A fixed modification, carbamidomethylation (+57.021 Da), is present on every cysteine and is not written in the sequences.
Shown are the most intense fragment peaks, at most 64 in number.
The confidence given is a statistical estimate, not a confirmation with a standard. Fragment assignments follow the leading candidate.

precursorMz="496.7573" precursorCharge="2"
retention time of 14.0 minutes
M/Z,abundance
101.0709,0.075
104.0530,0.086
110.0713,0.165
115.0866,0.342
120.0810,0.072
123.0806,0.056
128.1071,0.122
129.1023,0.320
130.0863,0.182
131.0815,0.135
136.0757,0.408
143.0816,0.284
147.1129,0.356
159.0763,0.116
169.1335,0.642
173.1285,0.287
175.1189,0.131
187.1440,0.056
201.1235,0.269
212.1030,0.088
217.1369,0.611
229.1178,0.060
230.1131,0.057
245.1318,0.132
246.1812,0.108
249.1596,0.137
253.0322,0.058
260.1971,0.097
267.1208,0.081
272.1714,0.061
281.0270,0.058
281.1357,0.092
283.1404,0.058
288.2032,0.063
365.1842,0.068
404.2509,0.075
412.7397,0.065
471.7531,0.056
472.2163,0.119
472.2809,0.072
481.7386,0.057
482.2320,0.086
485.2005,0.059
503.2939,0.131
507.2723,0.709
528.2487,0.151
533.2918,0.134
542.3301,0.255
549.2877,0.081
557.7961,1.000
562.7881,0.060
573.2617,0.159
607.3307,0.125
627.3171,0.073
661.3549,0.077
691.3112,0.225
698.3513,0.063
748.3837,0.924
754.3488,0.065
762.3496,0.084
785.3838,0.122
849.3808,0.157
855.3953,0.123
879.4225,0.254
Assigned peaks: y1 = 147.1129; y2 = 246.1812; y4 = 404.2509; y5 = 533.2918; y6 = 661.3549; y7 = 748.3837; y8 = 879.4225; b2 = 245.1318; y1-H2O = 129.1023; y1-NH3 = 130.0863; a2 = 217.1369; Imm-Q = 101.0709; Imm-M = 104.0530
Best candidate: LMSQESAVK, 0.99
PTMs: none; Chemical formula: C41H73N11O15S; Precursor mass error: -0.8 ppm; Intensity explained: 29%; Backbone bonds with an ion: 7 of 8

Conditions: The sample was digested using trypsin. The measurements used Orbitrap Exploris 480 as the mass spectrometer and HCD for fragmentation.